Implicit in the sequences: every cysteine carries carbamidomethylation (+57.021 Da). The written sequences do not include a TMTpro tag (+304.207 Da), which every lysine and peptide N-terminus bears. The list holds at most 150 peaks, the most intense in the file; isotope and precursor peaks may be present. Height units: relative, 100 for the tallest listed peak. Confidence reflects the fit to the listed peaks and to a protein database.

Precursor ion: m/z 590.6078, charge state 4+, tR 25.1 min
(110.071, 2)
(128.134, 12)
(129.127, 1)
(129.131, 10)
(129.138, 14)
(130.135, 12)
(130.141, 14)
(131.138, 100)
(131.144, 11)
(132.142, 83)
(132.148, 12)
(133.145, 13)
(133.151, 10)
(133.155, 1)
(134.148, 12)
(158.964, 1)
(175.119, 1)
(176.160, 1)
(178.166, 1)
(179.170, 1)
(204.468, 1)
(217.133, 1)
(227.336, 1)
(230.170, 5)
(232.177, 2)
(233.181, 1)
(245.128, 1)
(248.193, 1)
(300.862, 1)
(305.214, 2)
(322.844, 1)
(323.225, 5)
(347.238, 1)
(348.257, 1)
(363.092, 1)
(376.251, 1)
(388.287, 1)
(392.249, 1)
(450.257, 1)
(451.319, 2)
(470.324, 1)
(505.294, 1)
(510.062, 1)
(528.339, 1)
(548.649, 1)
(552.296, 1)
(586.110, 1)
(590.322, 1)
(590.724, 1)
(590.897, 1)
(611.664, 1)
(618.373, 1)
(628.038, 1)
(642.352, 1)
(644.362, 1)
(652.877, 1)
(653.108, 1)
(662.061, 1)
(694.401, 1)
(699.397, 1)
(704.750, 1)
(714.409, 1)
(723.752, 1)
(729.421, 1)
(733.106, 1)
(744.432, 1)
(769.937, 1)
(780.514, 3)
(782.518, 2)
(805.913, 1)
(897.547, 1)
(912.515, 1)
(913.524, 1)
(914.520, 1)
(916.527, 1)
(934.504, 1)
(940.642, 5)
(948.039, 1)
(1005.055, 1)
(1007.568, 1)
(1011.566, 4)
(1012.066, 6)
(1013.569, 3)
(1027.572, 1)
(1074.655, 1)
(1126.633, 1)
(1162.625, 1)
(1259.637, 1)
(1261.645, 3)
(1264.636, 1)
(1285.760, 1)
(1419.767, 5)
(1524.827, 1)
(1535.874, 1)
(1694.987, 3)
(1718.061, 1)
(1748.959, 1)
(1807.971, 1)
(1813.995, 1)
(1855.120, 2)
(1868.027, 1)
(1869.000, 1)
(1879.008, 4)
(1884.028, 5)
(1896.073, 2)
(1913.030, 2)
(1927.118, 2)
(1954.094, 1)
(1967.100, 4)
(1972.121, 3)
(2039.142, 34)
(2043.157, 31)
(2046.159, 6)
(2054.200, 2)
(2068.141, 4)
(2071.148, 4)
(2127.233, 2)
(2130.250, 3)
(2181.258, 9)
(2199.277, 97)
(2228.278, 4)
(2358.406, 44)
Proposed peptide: AEHKTEDGKK
Certainty: 90%
Alternative assignments: -
Molecular formula: C79[13C]28H179N19[15N]8O30 | Calculated mass: 2358.4013 Da | Share of listed intensity explained: 50% | Backbone bonds with an ion: 7 of 9 | Neutral mass: 2358.402 Da | Order taken from the database: T5-E6, G8-K9
Fragment assignments: 451.32 y1; 940.64 y3; 528.34 y4^2; 1285.76 y6; 1718.06 y7; 1855.12 y8; 662.06 y9^3; 376.25 b1; 505.29 b2; 642.35 b3; 1074.66 b4; 652.88 b6^2; 1419.77 b7; 644.36 b6-NH3^2; 348.26 a1; 586.11 prec-H2O^4; 110.07 immonium H; 305.21 intact tag; 128.13 tag reporter; 129.13 tag reporter; 129.13 tag reporter; 129.14 tag reporter; 130.14 tag reporter; 130.14 tag reporter; 131.14 tag reporter; 131.14 tag reporter; 132.14 tag reporter; 132.15 tag reporter; 133.15 tag reporter; 133.15 tag reporter; 133.16 tag reporter; 134.15 tag reporter

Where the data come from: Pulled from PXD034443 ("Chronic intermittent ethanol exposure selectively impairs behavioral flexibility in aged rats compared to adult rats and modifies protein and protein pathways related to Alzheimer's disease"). Species: Rattus norvegicus. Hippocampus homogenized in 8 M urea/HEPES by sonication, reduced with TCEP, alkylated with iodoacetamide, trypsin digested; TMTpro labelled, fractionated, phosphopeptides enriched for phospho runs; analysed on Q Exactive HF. Sample details: material: hippocampus; time: aged (70 weeks old at start); tmt mix: ethanol gavage and water gavage rats; fraction: 6. Digestion enzyme: trypsin. Instrument used: Q Exactive HF.